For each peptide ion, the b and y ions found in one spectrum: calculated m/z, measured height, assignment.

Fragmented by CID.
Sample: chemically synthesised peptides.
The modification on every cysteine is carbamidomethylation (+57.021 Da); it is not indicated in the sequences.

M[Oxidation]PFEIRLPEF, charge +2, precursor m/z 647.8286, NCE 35
BEGIN PEAKS
peak 245.095 / 13.7 "b2+"
peak 295.129 / 2.3 "y2+"
peak 331.187 / 0.2 "y5++"
peak 387.729 / 1.3 "y6++"
peak 392.164 / 68.8 "b3+"
peak 392.182 / 68.8 "y3+"
peak 395.699 / 2.2 "b6++"
peak 452.241 / 5.9 "b7++"
peak 452.250 / 5.9 "y7++"
peak 500.768 / 9.4 "b8++"
peak 505.266 / 21.7 "y4+"
peak 521.206 / 20.5 "b4+"
peak 525.785 / 10.9 "y8++"
peak 565.289 / 75.8 "b9++"
peak 574.311 / 26.6 "y9++"
peak 634.291 / 11.1 "b5+"
peak 661.367 / 38.8 "y5+"
peak 774.451 / 52.1 "y6+"
peak 790.392 / 16.3 "b6+"
peak 903.476 / 100.0 "b7+"
peak 903.493 / 100.0 "y7+"
peak 1000.528 / 2.0 "b8+"
peak 1050.562 / 41.7 "y8+"
peak 1129.571 / 4.1 "b9+"
peak 1147.615 / 7.1 "y9+"
END PEAKS

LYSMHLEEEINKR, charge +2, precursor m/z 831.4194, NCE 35
BEGIN PEAKS
peak 277.155 / 3.6 "b2+"
peak 303.214 / 2.7 "y2+"
peak 364.187 / 9.7 "b3+"
peak 373.189 / 2.2 "b6++"
peak 417.257 / 9.6 "y3+"
peak 437.710 / 0.9 "b7++"
peak 459.238 / 7.5 "y7++"
peak 495.227 / 2.9 "b4+"
peak 502.231 / 4.1 "b8++"
peak 530.341 / 21.8 "y4+"
peak 566.753 / 1.4 "b9++"
peak 584.309 / 54.2 "y9++"
peak 623.295 / 2.3 "b10++"
peak 632.286 / 32.3 "b5+"
peak 649.830 / 26.6 "y10++"
peak 659.383 / 32.9 "y5+"
peak 680.316 / 2.2 "b11++"
peak 693.346 / 89.5 "y11++"
peak 744.364 / 5.4 "b12++"
peak 745.370 / 43.6 "b6+"
peak 774.877 / 33.3 "y12++"
peak 788.426 / 56.2 "y6+"
peak 874.413 / 18.3 "b7+"
peak 917.469 / 94.5 "y7+"
peak 1003.455 / 15.1 "b8+"
peak 1030.553 / 100.0 "y8+"
peak 1132.498 / 20.0 "b9+"
peak 1167.612 / 44.9 "y9+"
peak 1245.582 / 12.0 "b10+"
peak 1298.652 / 8.3 "y10+"
peak 1359.625 / 5.4 "b11+"
peak 1385.684 / 12.0 "y11+"
peak 1487.720 / 18.2 "b12+"
END PEAKS

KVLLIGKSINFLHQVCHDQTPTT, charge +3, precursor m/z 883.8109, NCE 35
BEGIN PEAKS
peak 284.215 / 0.2 "b5++"
peak 318.166 / 9.4 "y3+"
peak 341.255 / 0.9 "b3+"
peak 400.183 / 0.1 "y7++"
peak 419.214 / 2.1 "y4+"
peak 420.289 / 0.7 "b8++"
peak 454.339 / 2.2 "b4+"
peak 480.198 / 0.3 "y8++"
peak 547.272 / 0.7 "y5+"
peak 567.423 / 6.2 "b5+"
peak 593.761 / 1.2 "y10++"
peak 607.387 / 1.7 "b11++"
peak 624.444 / 2.3 "b6+"
peak 662.291 / 2.5 "y11++"
peak 662.299 / 2.5 "y6+"
peak 663.929 / 3.0 "b12++"
peak 732.458 / 6.3 "b13++"
peak 752.539 / 4.7 "b7+"
peak 792.367 / 2.4 "y13++"
peak 796.488 / 7.3 "b14++"
peak 799.358 / 4.7 "y7+"
peak 839.571 / 6.3 "b8+"
peak 846.022 / 11.2 "b15++"
peak 849.389 / 6.3 "y14++"
peak 905.931 / 0.9 "y15++"
peak 926.037 / 4.5 "b16++"
peak 949.447 / 4.9 "y16++"
peak 952.655 / 2.2 "b9+"
peak 959.389 / 4.1 "y8+"
peak 994.567 / 7.5 "b17++"
peak 1013.494 / 3.1 "y17++"
peak 1042.005 / 15.4 "y18++"
peak 1052.080 / 12.2 "b18++"
peak 1058.457 / 5.2 "y9+"
peak 1066.698 / 2.1 "b10+"
peak 1098.547 / 12.9 "y19++"
peak 1116.109 / 26.2 "b19++"
peak 1155.089 / 7.1 "y20++"
peak 1166.633 / 100.0 "b20++"
peak 1186.516 / 3.6 "y10+"
peak 1211.631 / 9.6 "y21++"
peak 1213.767 / 1.3 "b11+"
peak 1215.160 / 1.0 "b21++"
peak 1261.165 / 3.8 "y22++"
peak 1323.575 / 2.4 "y11+"
peak 1326.851 / 3.6 "b12+"
peak 1436.659 / 0.3 "y12+"
peak 1463.910 / 1.1 "b13+"
peak 1583.727 / 0.2 "y13+"
peak 1591.968 / 0.4 "b14+"
peak 1691.037 / 0.3 "b15+"
peak 1851.067 / 0.1 "b16+"
peak 1897.886 / 0.1 "y16+"
END PEAKS

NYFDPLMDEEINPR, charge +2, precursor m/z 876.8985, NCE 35
BEGIN PEAKS
peak 272.172 / 14.8 "y2+"
peak 278.114 / 10.0 "b2+"
peak 386.215 / 26.3 "y3+"
peak 425.182 / 17.8 "b3+"
peak 499.299 / 11.1 "y4+"
peak 502.229 / 0.2 "y8++"
peak 540.209 / 24.5 "b4+"
peak 607.298 / 21.2 "y10++"
peak 628.341 / 13.4 "y5+"
peak 637.262 / 1.2 "b5+"
peak 664.811 / 4.2 "y11++"
peak 738.345 / 23.5 "y12++"
peak 750.346 / 9.7 "b6+"
peak 757.384 / 19.8 "y6+"
peak 819.877 / 8.8 "y13++"
peak 872.411 / 5.7 "y7+"
peak 881.386 / 0.3 "b7+"
peak 996.413 / 6.4 "b8+"
peak 1003.451 / 20.6 "y8+"
peak 1116.535 / 3.9 "y9+"
peak 1125.456 / 6.6 "b9+"
peak 1213.588 / 100.0 "y10+"
peak 1254.498 / 6.9 "b10+"
peak 1328.615 / 40.1 "y11+"
peak 1367.582 / 25.4 "b11+"
peak 1475.683 / 23.5 "y12+"
peak 1481.625 / 20.6 "b12+"
peak 1578.678 / 0.3 "b13+"
END PEAKS

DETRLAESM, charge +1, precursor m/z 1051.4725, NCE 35
BEGIN PEAKS
peak 346.124 / 0.5 "b3+"
peak 366.133 / 0.1 "y3+"
peak 437.170 / 0.3 "y4+"
peak 502.226 / 6.2 "b4+"
peak 550.254 / 0.5 "y5+"
peak 615.310 / 2.2 "b5+"
peak 686.347 / 4.3 "b6+"
peak 706.355 / 1.9 "y6+"
peak 807.403 / 100.0 "y7+"
peak 815.389 / 26.7 "b7+"
peak 902.421 / 6.7 "b8+"
peak 936.445 / 62.5 "y8+"
END PEAKS

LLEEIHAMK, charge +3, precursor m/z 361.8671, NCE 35
BEGIN PEAKS
peak 147.113 / 1.7 "y1+"
peak 175.099 / 0.2 "y3++"
peak 227.175 / 27.5 "b2+"
peak 243.628 / 2.6 "y4++"
peak 278.153 / 1.1 "y2+"
peak 300.170 / 12.4 "y5++"
peak 349.190 / 4.0 "y3+"
peak 368.205 / 0.2 "b6++"
peak 403.724 / 0.8 "b7++"
peak 429.213 / 100.0 "y7++"
peak 469.244 / 0.4 "b8++"
peak 485.755 / 57.5 "y8++"
peak 486.249 / 37.3 "y4+"
peak 598.345 / 0.2 "b5+"
peak 599.333 / 2.6 "y5+"
peak 728.376 / 2.5 "y6+"
peak 735.404 / 0.1 "b6+"
peak 806.441 / 0.3 "b7+"
peak 857.419 / 0.2 "y7+"
END PEAKS

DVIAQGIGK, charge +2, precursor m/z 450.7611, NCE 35
BEGIN PEAKS
peak 147.113 / 1.3 "y1+"
peak 204.134 / 12.0 "y2+"
peak 215.103 / 46.0 "b2+"
peak 251.653 / 0.1 "y5++"
peak 287.171 / 0.1 "y6++"
peak 317.218 / 1.3 "y3+"
peak 328.187 / 22.3 "b3+"
peak 343.713 / 24.8 "y7++"
peak 374.240 / 11.4 "y4+"
peak 393.248 / 0.8 "y8++"
peak 399.224 / 8.9 "b4+"
peak 502.298 / 13.6 "y5+"
peak 527.282 / 5.3 "b5+"
peak 573.336 / 57.0 "y6+"
peak 584.304 / 1.2 "b6+"
peak 686.420 / 100.0 "y7+"
peak 697.388 / 14.9 "b7+"
peak 754.409 / 3.9 "b8+"
END PEAKS